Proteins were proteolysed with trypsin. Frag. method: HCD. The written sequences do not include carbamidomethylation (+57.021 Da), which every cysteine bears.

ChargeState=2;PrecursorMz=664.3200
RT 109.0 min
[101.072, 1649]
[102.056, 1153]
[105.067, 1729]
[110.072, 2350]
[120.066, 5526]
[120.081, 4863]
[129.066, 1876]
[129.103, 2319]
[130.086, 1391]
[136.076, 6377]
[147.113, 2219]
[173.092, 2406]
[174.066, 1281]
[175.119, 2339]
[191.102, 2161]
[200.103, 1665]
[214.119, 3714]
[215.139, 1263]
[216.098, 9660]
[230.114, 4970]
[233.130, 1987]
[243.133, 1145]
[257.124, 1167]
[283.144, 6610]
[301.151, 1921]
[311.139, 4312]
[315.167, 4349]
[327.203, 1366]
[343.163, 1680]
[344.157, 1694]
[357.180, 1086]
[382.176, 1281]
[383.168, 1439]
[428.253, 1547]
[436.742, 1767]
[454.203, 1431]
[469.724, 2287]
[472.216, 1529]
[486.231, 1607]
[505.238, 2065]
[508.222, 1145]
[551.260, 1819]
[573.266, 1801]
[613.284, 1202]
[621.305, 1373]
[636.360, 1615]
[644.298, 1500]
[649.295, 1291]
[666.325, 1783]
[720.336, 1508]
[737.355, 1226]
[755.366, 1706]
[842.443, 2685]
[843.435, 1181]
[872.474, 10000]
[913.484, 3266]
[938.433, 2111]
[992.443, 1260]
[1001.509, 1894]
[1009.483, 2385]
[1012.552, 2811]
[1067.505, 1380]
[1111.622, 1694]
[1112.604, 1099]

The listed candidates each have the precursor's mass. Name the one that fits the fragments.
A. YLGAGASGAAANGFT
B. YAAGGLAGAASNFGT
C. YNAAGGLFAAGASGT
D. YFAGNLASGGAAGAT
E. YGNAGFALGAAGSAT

YFAGNLASGGAAGAT, candidate D.

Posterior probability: 0.99
Matched peaks: {"102.056": "y1-H2O", "120.066": "y1", "120.081": "Imm-F", "136.076": "Imm-Y", "173.092": "y2-H2O", "191.102": "y2", "200.103": "int GAA", "216.098": "int ASG", "230.114": "y3-H2O", "257.124": "int GGAA", "283.144": "a2", "301.151": "y4-H2O", "311.139": "b2", "382.176": "b3", "486.231": "y7-H2O", "573.266": "y8-H2O", "644.298": "y9-H2O", "649.295": "b6-NH3", "666.325": "b6", "720.336": "b7-NH3", "737.355": "b7", "938.433": "b10", "992.443": "b11-NH3", "1009.483": "b11"}